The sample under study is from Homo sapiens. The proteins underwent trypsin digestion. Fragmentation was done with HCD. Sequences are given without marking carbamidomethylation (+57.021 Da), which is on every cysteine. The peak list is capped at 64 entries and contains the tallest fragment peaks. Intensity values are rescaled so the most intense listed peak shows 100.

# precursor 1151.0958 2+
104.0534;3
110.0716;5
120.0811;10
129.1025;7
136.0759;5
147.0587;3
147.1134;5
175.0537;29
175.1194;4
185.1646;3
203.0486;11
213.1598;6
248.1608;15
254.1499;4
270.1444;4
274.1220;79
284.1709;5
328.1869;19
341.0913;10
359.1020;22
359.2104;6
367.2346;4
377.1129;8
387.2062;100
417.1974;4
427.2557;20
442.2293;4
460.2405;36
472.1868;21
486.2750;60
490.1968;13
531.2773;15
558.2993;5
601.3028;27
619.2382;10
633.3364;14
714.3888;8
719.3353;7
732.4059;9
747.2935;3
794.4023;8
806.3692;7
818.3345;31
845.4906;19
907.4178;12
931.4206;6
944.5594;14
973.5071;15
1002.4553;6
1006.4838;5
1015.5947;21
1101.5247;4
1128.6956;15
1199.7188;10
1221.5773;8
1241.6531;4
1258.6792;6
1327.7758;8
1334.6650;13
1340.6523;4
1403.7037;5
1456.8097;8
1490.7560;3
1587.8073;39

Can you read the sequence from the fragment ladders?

The precursor's neutral mass is 2300.177 Da, given m/z 1151.0958 and charge 2+.

From a start of water plus a proton (19.018), the y ions read from the C-terminal end:
y1 147.1134: +128.0956 = K
y2 248.1608: +101.0474 = T
y4 460.2405: +212.0797 = a gap that could be D + P
y5 531.2773: +71.0368 = A
y7 719.3353: +188.0580 = a gap that could be G + M
y8 806.3692: +87.0339 = S
y9 907.4178: +101.0486 = T
y10 1006.4838: +99.0660 = V
y12 1221.5773: +215.0935 = a gap that could be N + T, or Q + S
y13 1334.6650: +113.0877 = L/I
y? 1490.7560: +156.0910 = a gap that could be R, or G + V
y? 1587.8073: +97.0513 = P
MH+ minus the last y ion: 713.38 = a stretch of undetermined residues

b ions in order from the N-terminus, measured from a proton (1.007):
b? 175.0537: +174.0464 = maybe S + S
b? 274.1220: +99.0683 = V
b? 387.2062: +113.0842 = L/I
b? 486.2750: +99.0688 = V
b? 601.3028: +115.0278 = D
b? 714.3888: +113.0860 = L/I

These steps get as far as <174.0464>VLVDLP<156.0910>L<215.0935>VTS<188.0580>A<212.0797>TK, leaving the gaps open. Read L as L or I.

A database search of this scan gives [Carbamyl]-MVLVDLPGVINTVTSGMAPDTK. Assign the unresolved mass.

174.0464 Da is [Carbamyl]-M, whose residues add up to 174.046.
156.0910 Da is GV, whose residues add up to 156.090.
215.0935 Da is NT, whose residues add up to 215.091.
188.0580 Da is GM, whose residues add up to 188.062.
212.0797 Da is PD, whose residues add up to 212.080.
Total: 2300.176 Da calculated, 2300.177 Da from the precursor.

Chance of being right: 99%
Peak labels:
immonium M	104.0534
y1-H2O+	129.1025
a1+	147.0587
y1+	147.1134
b1+	175.0537
internal VL-CO	185.1646
internal VL	213.1598
y2+	248.1608
internal PGV	254.1499
b2+	274.1220
internal LVD	328.1869
a3+	359.2104
internal LPGV	367.2346
b3+	387.2062
internal VLVD	427.2557
y4-H2O+	442.2293
y4+	460.2405
b4+	486.2750
y5+	531.2773
b5+	601.3028
b6+	714.3888
y7+	719.3353
y16++	794.4023
y8+	806.3692
y9+	907.4178
y10+	1006.4838
y12+	1221.5773
y13+	1334.6650
y15+	1490.7560
y16+	1587.8073